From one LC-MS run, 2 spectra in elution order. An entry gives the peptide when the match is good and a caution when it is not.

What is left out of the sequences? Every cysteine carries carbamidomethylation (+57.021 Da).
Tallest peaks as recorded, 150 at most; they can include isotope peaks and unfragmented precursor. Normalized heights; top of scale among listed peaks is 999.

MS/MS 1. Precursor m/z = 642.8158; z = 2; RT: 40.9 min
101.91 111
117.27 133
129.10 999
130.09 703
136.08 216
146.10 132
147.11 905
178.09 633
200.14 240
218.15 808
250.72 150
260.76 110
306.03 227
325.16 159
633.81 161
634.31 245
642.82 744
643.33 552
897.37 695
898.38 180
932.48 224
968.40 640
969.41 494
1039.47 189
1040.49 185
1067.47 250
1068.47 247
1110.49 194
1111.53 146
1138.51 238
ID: [Acetyl]-YFSERGDAVAK (0.90)
PTMs: acetylation on the N-terminus
Cleavages seen: 5 of 10
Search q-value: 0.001
Residues whose order the peaks leave open: Y1-F2, S3-D7
Peaks accounted for: 129.10 is y1-H2O; 130.09 is y1-NH3; 136.08 is imm. Y; 147.11 is y1; 178.09 is a1; 200.14 is y2-H2O; 218.15 is y2; 325.16 is a2; 633.81 is parent-H2O 2+; 634.31 is parent-NH3 2+; 897.37 is b7; 898.38 is b7 isotope; 932.48 is y9; 968.40 is b8; 969.41 is b8 isotope; 1039.47 is a9; 1067.47 is b9; 1068.47 is b9 isotope; 1138.51 is b10

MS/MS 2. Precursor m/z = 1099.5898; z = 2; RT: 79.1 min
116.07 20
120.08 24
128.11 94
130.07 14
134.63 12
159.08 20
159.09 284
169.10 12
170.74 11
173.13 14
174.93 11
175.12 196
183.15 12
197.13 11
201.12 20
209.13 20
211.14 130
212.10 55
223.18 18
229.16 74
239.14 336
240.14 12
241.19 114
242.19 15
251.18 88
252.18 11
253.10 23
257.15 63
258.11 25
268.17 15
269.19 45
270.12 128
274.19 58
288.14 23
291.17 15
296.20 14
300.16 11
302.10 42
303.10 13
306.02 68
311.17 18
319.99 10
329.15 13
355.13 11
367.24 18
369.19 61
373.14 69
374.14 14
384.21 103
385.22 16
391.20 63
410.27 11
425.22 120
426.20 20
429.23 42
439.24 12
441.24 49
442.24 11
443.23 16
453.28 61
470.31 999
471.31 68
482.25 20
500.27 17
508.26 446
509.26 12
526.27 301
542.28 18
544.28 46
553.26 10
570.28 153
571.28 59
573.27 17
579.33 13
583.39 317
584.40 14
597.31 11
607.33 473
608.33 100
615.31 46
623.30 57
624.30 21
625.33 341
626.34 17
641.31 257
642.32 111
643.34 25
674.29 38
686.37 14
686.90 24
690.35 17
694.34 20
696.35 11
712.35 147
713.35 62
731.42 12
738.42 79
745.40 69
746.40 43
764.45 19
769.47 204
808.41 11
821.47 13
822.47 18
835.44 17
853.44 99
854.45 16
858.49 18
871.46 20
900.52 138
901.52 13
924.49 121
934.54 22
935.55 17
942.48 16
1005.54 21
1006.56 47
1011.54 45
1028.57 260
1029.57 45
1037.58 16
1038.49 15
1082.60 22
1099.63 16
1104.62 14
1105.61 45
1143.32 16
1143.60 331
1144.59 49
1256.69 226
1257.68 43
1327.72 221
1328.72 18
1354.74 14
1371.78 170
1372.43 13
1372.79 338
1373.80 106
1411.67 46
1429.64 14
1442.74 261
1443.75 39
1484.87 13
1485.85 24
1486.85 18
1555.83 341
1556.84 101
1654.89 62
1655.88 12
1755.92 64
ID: [Acetyl]-TLWTVLDAIDQMWLPVVR (0.55) / something else (0.45)
Peaks accounted for: 116.07 is a1; 159.09 is imm. W; 173.13 is internal TV-CO; 175.12 is y1; 183.15 is internal LP-CO; 197.13 is internal PV; 201.12 is internal TV; 211.14 is internal LP; 229.16 is a2; 239.14 is b2-H2O; 240.14 is b2-H2O isotope; 257.15 is b2; 270.12 is internal WT-H2O; 274.19 is y2; 288.14 is internal WT; 296.20 is internal PVV; 425.22 is b3-H2O; 429.23 is internal TVLD; 443.23 is b3; 453.28 is y4-NH3; 470.31 is y4; 471.31 is y4 isotope; 526.27 is b4-H2O; 544.28 is b4; 583.39 is y5; 584.40 is y5 isotope; 625.33 is b5-H2O; 626.34 is b5-H2O isotope; 643.34 is b5; 738.42 is b6-H2O; 769.47 is y6; 853.44 is b7-H2O; 854.45 is b7-H2O isotope; 871.46 is b7; 900.52 is y7; 901.52 is y7 isotope; 924.49 is b8-H2O; 1011.54 is y8-NH3; 1028.57 is y8; 1029.57 is y8 isotope; 1143.60 is y9; 1144.59 is y9 isotope; 1256.69 is y10; 1327.72 is y11; 1328.72 is y11 isotope; 1442.74 is y12; 1443.75 is y12 isotope; 1555.83 is y13; 1556.84 is y13 isotope; 1654.89 is y14; 1655.88 is y14 isotope

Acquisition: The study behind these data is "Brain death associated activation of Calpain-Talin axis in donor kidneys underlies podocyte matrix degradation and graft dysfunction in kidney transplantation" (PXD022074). Taxon: Homo sapiens. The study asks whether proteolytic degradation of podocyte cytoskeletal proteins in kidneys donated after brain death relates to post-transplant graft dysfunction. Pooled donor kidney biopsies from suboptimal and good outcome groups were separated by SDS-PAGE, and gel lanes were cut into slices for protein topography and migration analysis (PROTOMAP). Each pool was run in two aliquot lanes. The sample: run type: fraction series; material: kidney cortex biopsy, pooled; fraction: gel slice 18. The digestion used trypsin. MS used: Q Exactive HF.